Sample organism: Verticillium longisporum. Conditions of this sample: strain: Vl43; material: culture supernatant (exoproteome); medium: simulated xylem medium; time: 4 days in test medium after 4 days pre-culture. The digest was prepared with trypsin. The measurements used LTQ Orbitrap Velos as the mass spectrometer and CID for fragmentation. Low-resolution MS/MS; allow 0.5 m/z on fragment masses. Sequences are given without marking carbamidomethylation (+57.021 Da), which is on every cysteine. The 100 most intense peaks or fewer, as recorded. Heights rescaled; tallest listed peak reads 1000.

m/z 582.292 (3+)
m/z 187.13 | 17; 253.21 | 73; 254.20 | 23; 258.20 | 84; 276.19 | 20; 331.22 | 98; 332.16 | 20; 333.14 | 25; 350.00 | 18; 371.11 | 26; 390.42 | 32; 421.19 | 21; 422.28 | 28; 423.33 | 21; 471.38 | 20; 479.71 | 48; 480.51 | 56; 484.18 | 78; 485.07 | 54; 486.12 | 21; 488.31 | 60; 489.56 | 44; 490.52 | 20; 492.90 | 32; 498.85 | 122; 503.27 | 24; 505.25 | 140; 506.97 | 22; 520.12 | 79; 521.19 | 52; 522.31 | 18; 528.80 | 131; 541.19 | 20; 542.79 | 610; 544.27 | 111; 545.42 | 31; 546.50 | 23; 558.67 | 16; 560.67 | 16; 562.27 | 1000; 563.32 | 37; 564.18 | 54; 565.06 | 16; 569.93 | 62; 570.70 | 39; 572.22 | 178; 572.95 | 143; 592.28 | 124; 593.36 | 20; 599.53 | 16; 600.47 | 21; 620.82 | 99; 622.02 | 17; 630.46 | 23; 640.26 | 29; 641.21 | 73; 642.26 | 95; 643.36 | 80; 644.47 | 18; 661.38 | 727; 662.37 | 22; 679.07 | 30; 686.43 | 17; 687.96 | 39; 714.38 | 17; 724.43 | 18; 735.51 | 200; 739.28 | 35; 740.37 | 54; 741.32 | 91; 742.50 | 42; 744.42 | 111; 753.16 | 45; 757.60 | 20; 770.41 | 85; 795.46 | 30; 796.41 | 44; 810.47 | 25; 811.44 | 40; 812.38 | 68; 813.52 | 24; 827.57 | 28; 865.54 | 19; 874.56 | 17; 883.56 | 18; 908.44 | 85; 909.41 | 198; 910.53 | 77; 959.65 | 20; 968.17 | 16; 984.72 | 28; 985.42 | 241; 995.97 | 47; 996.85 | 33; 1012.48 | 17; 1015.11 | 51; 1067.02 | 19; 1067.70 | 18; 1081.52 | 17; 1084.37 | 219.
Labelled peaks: b_2 or y_2-H2O 258.20, y_2 276.19, y_6(2+) 331.22, y_4 505.25, b_10(2+) 542.79, y_5-H2O 544.27, y_5-H2O M+1 545.42, y_5 562.27, y_5 M+1 563.32, a_5 572.22, b_11(2+) 592.28, b_12(2+) 620.82, y_12(2+) 630.46, b_6-NH3 640.26, y_6 661.38, y_6 M+1 662.37, y_13(2+) 687.96, b_14(2+) or y_14-H2O(2+) 735.51, y_14(2+) 744.42, b_7 770.41, b_9 985.42
Putative IDs: {"AWIDNGITNVVGDNTR": "99%"}
PTMs: none | Elemental formula: C74H117N23O26 | Explained intensity: 54% | Backbone bonds with an ion: 9 of 15 | Measured neutral mass: 1743.854 Da | Stretches of unproven order: A1-W2, N5-I7, T8-N9, D13-N14, T15-R16